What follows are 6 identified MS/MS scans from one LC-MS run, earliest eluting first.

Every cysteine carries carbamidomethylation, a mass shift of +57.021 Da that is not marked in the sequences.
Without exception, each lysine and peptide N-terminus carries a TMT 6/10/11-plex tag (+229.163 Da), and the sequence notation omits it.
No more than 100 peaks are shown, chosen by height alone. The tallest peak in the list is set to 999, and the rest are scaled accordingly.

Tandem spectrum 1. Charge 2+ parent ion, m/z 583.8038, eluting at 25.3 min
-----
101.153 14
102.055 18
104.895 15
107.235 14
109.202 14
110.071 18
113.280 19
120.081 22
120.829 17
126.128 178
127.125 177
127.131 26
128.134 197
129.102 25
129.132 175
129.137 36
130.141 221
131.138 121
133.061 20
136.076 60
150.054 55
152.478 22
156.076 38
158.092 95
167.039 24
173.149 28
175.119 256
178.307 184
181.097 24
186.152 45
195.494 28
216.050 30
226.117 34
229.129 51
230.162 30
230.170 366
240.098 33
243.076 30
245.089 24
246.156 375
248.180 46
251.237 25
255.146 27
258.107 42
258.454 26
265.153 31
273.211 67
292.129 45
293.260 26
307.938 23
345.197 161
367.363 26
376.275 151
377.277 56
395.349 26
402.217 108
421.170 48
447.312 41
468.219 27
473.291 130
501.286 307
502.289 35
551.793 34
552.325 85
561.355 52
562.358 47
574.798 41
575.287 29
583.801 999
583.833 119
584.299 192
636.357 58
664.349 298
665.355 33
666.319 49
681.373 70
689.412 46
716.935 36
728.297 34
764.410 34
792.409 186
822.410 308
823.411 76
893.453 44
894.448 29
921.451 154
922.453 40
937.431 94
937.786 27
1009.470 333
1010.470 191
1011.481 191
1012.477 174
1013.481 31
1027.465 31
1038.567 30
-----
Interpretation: DGVYQEAR (99%)
Order not fixed by the main ion series: none
Annotation: 102.06 Imm-E, 126.13 tag reporter, 127.13 tag reporter, 127.13 tag reporter, 128.13 tag reporter, 129.13 tag reporter, 129.14 tag reporter, 130.14 tag reporter, 131.14 tag reporter, 136.08 Imm-Y, 158.09 y1-NH3, 175.12 y1, 229.13 y2-NH3, 230.17 tag ion, 240.10 QE-H2O internal, 246.16 y2, 258.11 QE internal, 292.13 YQ internal, 345.20 b1, 402.22 b2, 421.17 YQE internal, 473.29 a3, 501.29 b3, 502.29 b3 13C, 574.80 p-H2O++, 575.29 p-NH3++, 583.80 p++, 584.30 p++ 13C, 636.36 a4, 664.35 b4, 665.36 b4 13C, 666.32 y5, 764.41 a5, 792.41 b5, 822.41 y7, 823.41 y7 13C, 893.45 a6, 921.45 b6, 922.45 b6 13C

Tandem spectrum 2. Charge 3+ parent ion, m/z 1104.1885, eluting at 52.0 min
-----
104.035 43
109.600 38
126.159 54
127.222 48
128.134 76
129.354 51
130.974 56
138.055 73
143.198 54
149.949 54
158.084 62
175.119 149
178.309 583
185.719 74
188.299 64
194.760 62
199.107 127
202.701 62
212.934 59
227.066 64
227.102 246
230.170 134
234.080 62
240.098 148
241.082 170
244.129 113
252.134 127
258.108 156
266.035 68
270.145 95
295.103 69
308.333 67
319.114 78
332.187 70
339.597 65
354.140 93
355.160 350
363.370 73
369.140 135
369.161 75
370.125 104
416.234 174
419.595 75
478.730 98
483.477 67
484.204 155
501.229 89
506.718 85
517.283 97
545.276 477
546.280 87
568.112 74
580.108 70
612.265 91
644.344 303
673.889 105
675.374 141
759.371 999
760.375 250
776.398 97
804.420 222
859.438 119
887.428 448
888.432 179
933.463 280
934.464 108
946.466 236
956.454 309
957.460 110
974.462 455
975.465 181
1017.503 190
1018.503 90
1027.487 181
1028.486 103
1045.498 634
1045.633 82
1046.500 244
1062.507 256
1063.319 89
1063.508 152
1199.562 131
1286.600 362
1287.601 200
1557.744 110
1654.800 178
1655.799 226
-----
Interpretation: GEEVDQSAPEQEQPATVSHEEEQASTIR (99%)
Order not fixed by the main ion series: G1-E2, P9-Q11, E12-Q13, A15-V17, Q23-I27
Annotation: 128.13 tag reporter, 175.12 y1, 199.11 PE-CO internal, 227.10 PE internal, 230.17 tag ion, 240.10 EQ-H2O internal, 252.13 PAT-H2O internal, 258.11 EQ internal, 270.15 PAT internal, 354.14 SHE internal, 355.16 PEQ internal, 416.23 b2, 484.20 PEQE internal, 517.28 a3, 545.28 b3, 546.28 b3 13C, 612.27 PEQEQ internal, 644.34 b4, 675.37 y6, 759.37 b5, 760.38 b5 13C, 804.42 y7, 859.44 a6, 887.43 b6, 888.43 b6 13C, 933.46 y8, 934.46 y8 13C, 946.47 a7, 956.45 y17++, 974.46 b7, 975.47 b7 13C, 1017.50 a8, 1018.50 a8 13C, 1027.49 b8-H2O, 1028.49 b8-H2O 13C, 1045.50 b8, 1046.50 b8 13C, 1062.51 y9, 1063.51 y9 13C, 1199.56 y10, 1286.60 y11, 1287.60 y11 13C, 1557.74 y14, 1654.80 y15, 1655.80 y15 13C

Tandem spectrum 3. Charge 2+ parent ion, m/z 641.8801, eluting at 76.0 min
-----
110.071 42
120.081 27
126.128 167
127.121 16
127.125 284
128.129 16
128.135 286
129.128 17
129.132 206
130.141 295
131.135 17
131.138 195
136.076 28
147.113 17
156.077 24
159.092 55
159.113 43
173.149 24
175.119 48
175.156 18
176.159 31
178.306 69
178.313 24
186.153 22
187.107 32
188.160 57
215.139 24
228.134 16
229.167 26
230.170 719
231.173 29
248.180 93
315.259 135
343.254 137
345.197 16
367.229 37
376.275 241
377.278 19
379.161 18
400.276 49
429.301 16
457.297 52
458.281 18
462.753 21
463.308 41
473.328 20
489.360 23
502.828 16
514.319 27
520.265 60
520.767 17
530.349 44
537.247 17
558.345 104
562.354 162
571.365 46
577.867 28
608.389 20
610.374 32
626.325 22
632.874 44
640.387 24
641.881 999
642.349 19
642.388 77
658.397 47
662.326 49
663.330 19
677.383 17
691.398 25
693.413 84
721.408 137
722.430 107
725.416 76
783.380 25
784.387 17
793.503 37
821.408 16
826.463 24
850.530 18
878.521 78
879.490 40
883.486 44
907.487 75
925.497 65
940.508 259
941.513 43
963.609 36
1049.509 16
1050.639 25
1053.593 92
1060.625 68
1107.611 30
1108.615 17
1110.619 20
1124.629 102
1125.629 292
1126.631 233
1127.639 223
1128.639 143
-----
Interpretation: IGGTYWK (99%)
Order not fixed by the main ion series: none
Annotation: 126.13 tag reporter, 127.12 tag reporter, 127.13 tag reporter, 128.13 tag reporter, 128.14 tag reporter, 129.13 tag reporter, 129.13 tag reporter, 130.14 tag reporter, 131.14 tag reporter, 131.14 tag reporter, 136.08 Imm-Y, 159.09 Imm-W, 230.17 tag ion, 231.17 tag ion 13C, 315.26 a1, 343.25 b1, 376.28 y1, 377.28 y1 13C, 379.16 GGTY internal, 400.28 b2, 429.30 a3, 457.30 b3, 530.35 a4, 558.35 b4, 562.35 y2, 632.87 p-H2O++, 641.88 p++, 642.39 p++ 13C, 693.41 a5, 721.41 b5, 725.42 y3, 826.46 y4, 879.49 a6, 883.49 y5, 907.49 b6, 940.51 y6, 941.51 y6 13C

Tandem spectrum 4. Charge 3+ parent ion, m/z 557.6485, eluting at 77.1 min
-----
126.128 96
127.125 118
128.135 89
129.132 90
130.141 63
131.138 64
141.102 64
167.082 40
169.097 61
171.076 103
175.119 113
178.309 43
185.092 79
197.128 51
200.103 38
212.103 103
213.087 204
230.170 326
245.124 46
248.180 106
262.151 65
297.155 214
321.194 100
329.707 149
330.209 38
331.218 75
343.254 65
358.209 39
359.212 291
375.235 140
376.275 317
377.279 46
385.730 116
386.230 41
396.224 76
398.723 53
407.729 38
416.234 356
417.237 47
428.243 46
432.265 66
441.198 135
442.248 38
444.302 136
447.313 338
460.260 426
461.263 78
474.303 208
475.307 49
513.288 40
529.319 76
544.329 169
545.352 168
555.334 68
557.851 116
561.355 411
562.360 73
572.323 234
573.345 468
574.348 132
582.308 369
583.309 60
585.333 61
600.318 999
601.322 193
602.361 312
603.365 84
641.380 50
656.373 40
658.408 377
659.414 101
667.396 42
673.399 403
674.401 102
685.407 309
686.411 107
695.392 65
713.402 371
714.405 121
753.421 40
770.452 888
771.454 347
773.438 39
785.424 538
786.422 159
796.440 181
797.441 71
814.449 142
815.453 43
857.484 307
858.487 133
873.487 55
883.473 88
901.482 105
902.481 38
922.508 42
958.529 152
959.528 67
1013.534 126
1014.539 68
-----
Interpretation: EGPSLTSPAQVLSR (99%)
Order not fixed by the main ion series: none
Annotation: 126.13 tag reporter, 127.13 tag reporter, 128.14 tag reporter, 129.13 tag reporter, 130.14 tag reporter, 131.14 tag reporter, 141.10 PA-CO internal, 167.08 PS-H2O internal, 169.10 PA internal, 175.12 y1, 185.09 PS internal, 200.10 AQ internal, 230.17 tag ion, 245.12 y2-NH3, 262.15 y2, 297.16 PAQ internal, 331.22 a1, 358.21 y3-NH3, 359.21 b1, 375.24 y3, 385.73 y7++, 386.23 y7++ 13C, 396.22 PAQV internal, 416.23 b2, 417.24 b2 13C, 474.30 y4, 475.31 y4 13C, 513.29 b3, 572.32 a4, 582.31 b4-H2O, 583.31 PSLTSP internal, 585.33 y5-NH3, 600.32 b4, 601.32 b4 13C, 602.36 y5, 603.37 y5 13C, 656.37 y6-NH3, 673.40 y6, 674.40 y6 13C, 685.41 a5, 686.41 a5 13C, 695.39 b5-H2O, 713.40 b5, 714.41 b5 13C, 753.42 y7-NH3, 770.45 y7, 771.45 y7 13C, 796.44 b6-H2O, 797.44 b6-H2O 13C, 814.45 b6, 815.45 b6 13C, 857.48 y8, 858.49 y8 13C, 873.49 a7, 883.47 b7-H2O, 901.48 b7, 902.48 b7 13C, 958.53 y9, 959.53 y9 13C

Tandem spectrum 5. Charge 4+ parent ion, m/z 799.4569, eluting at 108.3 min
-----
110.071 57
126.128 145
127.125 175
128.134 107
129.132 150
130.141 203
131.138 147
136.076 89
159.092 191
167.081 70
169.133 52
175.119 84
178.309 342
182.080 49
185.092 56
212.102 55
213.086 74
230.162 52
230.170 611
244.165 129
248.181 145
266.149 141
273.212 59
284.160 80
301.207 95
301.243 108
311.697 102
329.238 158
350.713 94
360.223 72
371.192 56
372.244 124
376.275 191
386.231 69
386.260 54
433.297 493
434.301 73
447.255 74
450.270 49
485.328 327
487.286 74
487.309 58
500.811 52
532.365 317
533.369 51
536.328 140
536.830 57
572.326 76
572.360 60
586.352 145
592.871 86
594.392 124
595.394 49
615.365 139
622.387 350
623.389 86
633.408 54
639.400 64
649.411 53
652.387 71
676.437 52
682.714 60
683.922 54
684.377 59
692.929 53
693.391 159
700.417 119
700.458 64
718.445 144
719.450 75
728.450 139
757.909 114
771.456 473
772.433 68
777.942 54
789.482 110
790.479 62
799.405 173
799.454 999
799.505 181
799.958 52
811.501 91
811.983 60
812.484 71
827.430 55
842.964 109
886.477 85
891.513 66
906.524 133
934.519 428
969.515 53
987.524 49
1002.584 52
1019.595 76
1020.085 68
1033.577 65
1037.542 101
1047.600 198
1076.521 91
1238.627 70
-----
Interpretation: AALHPPALAILSHTPDGATQTIAWVGK (99%)
Order not fixed by the main ion series: P6-L8, H13-T14, P15-G17, A18-I22
Annotation: 110.07 Imm-H, 126.13 tag reporter, 127.13 tag reporter, 128.13 tag reporter, 129.13 tag reporter, 130.14 tag reporter, 131.14 tag reporter, 159.09 Imm-W, 230.17 tag ion, 266.15 PPA internal, 273.21 a1, 301.21 b1, 311.70 b4++, 360.22 b5++, 372.24 b2, 376.28 y1, 433.30 y2, 434.30 y2 13C, 450.27 PPALA internal, 485.33 b3, 500.81 b8++, 532.37 y3, 533.37 y3 13C, 536.33 b9++, 536.83 b9++ 13C, 592.87 b10++, 594.39 a4, 595.39 a4 13C, 622.39 b4, 623.39 b4 13C, 649.41 b11++, 652.39 y10++, 683.92 b12-H2O++, 692.93 b12++, 718.45 y4, 719.45 y4 13C, 789.48 y5, 790.48 y5 13C, 799.45 p++++, 811.98 b14++, 812.48 b14++ 13C

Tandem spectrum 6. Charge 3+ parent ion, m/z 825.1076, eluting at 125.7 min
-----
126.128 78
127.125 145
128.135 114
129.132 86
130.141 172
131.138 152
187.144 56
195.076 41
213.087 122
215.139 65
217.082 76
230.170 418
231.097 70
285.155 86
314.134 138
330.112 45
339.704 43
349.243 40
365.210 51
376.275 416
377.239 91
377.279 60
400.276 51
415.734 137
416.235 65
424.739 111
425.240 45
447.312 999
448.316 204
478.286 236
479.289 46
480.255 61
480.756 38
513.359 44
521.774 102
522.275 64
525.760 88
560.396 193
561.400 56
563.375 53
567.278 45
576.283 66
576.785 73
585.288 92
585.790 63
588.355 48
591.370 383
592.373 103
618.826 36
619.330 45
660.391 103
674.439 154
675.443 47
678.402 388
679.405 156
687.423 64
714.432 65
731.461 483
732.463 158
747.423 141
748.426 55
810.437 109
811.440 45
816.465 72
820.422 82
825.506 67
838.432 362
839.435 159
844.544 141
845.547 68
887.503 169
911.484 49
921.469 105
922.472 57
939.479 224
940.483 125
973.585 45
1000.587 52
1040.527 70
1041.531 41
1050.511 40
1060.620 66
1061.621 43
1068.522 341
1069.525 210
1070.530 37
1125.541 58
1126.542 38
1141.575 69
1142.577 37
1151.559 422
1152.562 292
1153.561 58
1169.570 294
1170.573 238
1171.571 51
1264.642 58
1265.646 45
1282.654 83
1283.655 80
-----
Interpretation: FTLSCTETLMSELGNIAK (99%)
Order not fixed by the main ion series: none
Annotation: 126.13 tag reporter, 127.13 tag reporter, 128.14 tag reporter, 129.13 tag reporter, 130.14 tag reporter, 131.14 tag reporter, 187.14 TL-CO internal, 213.09 TE-H2O internal, 215.14 TL internal, 217.08 SE internal, 230.17 tag ion, 231.10 TE internal, 285.16 LGN internal, 349.24 a1, 376.28 y1, 377.24 b1, 377.28 y1 13C, 447.31 y2, 448.32 y2 13C, 478.29 b2, 479.29 b2 13C, 560.40 y3, 561.40 y3 13C, 563.38 a3, 591.37 b3, 592.37 b3 13C, 660.39 b4-H2O, 674.44 y4, 675.44 y4 13C, 678.40 b4, 679.41 b4 13C, 714.43 y5-NH3, 731.46 y5, 732.46 y5 13C, 810.44 a5, 811.44 a5 13C, 820.42 b5-H2O, 838.43 b5, 839.44 b5 13C, 844.54 y6, 845.55 y6 13C, 911.48 a6, 921.47 b6-H2O, 922.47 b6-H2O 13C, 939.48 b6, 940.48 b6 13C, 973.59 y7, 1040.53 y17-NH3++, 1050.51 b7-H2O, 1060.62 y8, 1061.62 y8 13C, 1068.52 b7, 1069.53 b7 13C, 1070.53 b7 13C2, 1141.58 a8, 1142.58 a8 13C, 1151.56 b8-H2O, 1152.56 b8-H2O 13C, 1153.56 b8-H2O 13C2, 1169.57 b8, 1170.57 b8 13C, 1171.57 b8 13C2, 1264.64 b9-H2O, 1265.65 b9-H2O 13C, 1282.65 b9, 1283.66 b9 13C

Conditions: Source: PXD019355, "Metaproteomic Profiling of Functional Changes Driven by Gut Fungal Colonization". Material from Mus musculus was analysed. Jejunal tissue lysed by bead-beating, trypsin digested, TMT 6-plex labelled, C18 nanoLC 120 min gradient, Orbitrap Fusion Lumos with MS2 and MS3 (SPS) acquisition. Sample conditions: material: jejunal tissue. The proteins had been digested by trypsin. These are HCD spectra acquired on Orbitrap Fusion Lumos.